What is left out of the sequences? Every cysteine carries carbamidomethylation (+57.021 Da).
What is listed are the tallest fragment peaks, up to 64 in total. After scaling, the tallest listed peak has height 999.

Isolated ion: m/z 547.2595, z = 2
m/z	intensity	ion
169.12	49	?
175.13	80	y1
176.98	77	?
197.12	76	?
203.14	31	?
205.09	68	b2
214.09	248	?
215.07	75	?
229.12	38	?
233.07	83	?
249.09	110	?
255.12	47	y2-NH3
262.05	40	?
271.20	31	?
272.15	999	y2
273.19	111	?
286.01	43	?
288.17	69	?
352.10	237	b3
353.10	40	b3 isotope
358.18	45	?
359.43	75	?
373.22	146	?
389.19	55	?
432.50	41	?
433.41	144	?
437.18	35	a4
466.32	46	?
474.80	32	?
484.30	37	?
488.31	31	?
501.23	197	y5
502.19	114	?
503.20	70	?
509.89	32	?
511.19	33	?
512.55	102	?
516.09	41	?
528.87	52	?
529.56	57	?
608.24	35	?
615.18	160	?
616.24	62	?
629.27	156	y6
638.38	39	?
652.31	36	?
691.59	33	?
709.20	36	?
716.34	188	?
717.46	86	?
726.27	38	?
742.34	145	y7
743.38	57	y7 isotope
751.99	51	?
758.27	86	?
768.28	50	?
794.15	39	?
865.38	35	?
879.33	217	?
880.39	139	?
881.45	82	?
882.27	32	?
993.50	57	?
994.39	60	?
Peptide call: GFM[+15.9949]IQGGDPR
Probability: 80%
Alternatives: other 20%
Precursor neutral mass: 1092.504 Da

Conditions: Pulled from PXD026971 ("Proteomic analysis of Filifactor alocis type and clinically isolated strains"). The sample originates from Filifactor alocis. The study compares the whole proteomes of a Filifactor alocis reference strain and nine clinical oral isolates by label-free quantification, in triplicate cultures per strain. Strains carrying the RTX toxin gene ftxA are compared with strains lacking it. Digestion of the proteins employed trypsin. Fragmentation: HCD; instrument: Orbitrap Fusion. Fragment masses are of low resolution, good to about 0.5 m/z.